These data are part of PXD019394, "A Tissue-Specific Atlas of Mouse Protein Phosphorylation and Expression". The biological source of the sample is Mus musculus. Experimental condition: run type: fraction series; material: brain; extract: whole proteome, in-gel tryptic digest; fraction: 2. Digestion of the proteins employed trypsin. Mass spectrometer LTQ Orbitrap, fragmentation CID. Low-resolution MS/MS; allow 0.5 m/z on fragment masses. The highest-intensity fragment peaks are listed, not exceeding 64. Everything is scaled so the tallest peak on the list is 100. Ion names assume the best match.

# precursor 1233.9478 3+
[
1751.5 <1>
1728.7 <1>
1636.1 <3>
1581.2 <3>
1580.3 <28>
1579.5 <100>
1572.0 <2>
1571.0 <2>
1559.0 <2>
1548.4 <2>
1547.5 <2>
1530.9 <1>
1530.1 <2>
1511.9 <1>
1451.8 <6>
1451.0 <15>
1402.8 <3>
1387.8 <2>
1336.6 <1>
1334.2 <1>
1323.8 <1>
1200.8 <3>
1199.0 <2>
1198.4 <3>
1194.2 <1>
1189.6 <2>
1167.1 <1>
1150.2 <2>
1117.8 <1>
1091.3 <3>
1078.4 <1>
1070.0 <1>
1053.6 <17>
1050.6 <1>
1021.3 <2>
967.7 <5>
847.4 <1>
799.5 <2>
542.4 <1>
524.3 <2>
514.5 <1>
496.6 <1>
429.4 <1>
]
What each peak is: 1579.5 (y28^2) | 1053.6 (y28^3) | 1451.0 (y26^2) | 967.7 (y26^3) | 1091.3 (y29^3) | 1636.1 (y29^2) | 799.5 (b7) | 524.3 (b5-H2O)
ID: LSVEIPC(cam)PPPVSEADLSTDEKGEVQM(ox)EFIQLPK picked at isotope +1, 0.25; or LSVEIPC(cam)PPPVSEADLSTDEKGEVQ(deam)M(ox)EFIQLPK, 0.20; or LSVEIPC(cam)PPPVSEADLSTDEKGEVQM(ox)EFIQ(deam)LPK, 0.10